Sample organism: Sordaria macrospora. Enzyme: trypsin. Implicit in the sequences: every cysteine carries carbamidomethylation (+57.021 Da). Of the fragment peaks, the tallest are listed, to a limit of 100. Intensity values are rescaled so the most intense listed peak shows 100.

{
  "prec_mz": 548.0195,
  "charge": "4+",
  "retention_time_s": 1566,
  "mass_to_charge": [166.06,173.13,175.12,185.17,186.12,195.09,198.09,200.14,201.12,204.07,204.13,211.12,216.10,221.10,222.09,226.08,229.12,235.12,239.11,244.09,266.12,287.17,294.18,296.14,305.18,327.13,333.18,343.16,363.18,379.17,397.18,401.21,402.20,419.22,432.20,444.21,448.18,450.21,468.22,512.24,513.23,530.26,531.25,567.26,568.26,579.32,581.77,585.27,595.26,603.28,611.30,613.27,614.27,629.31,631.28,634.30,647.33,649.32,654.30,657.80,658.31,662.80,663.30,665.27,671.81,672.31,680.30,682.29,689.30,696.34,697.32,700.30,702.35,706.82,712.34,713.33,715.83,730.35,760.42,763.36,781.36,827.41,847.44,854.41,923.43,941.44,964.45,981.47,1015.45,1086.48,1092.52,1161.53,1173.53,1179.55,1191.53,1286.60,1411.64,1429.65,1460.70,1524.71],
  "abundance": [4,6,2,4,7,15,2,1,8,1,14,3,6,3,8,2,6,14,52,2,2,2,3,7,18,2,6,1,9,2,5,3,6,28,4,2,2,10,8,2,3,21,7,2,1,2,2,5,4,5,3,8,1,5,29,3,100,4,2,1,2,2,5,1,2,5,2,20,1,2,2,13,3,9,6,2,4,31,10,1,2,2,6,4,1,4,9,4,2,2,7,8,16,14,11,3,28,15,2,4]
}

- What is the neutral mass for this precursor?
  2188.049 Da; that is (m/z − 1.00728) times 4.

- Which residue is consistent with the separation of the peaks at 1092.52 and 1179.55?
  Gap 87.03: serine (S), residue mass 87.03.

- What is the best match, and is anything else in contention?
  THGTAYVPHQSYSIVENTGK
Assignment confidence: very high
Competing matches: n/a

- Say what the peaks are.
  647.33: y6, 239.11: b2, 730.35: b7, 631.28: b6, 419.22: y4, 1411.64: b13-H2O, 530.26: y5-H2O, 305.18: y3, 195.09: internal-HG, 1429.65: b13, 235.12: internal-PH, 1179.55: b11, 204.13: y2, 700.30: internal-PHQSYS, 450.21: b5-H2O, 760.42: y7, 363.18: internal-PHQ, 964.45: b9, 468.22: b5, 1161.53: b11-H2O, 201.12: internal-SI, 613.27: b6-H2O, 1092.52: b10, 296.14: b3, 186.12: y2-H2O, 229.12: internal-VE, 173.13: internal-SI-CO, 402.20: y4-NH3, 712.34: b7-H2O, 216.10: internal-QS, 397.18: b4, 663.30: b12-NH3++, 1524.71: b14-H2O, 702.35: a7, 211.12: a2, 401.21: y4-H2O, 221.10: b2-H2O, 244.09: internal-EN, 444.21: internal-VENT, 662.80: b12-H2O++, 379.17: b4-H2O, 198.09: internal-QS-H2O, 226.08: internal-EN-H2O, 671.81: b12++, 266.12: y5-NH3++, 581.77: b11-NH3++, 827.41: b8, 287.17: y3-H2O, 343.16: internal-VEN, 763.36: b14-NH3++

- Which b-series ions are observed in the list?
  b2, b3, b4, b5, b6, b7, b8, b9, b10, b11, b12 and b13.

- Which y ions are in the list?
  y2, y3, y4, y6 and y7.

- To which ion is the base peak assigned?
  The ion observed at m/z 647.33 is y6. It represents the last 6 residues (VENTGK), charge 1+.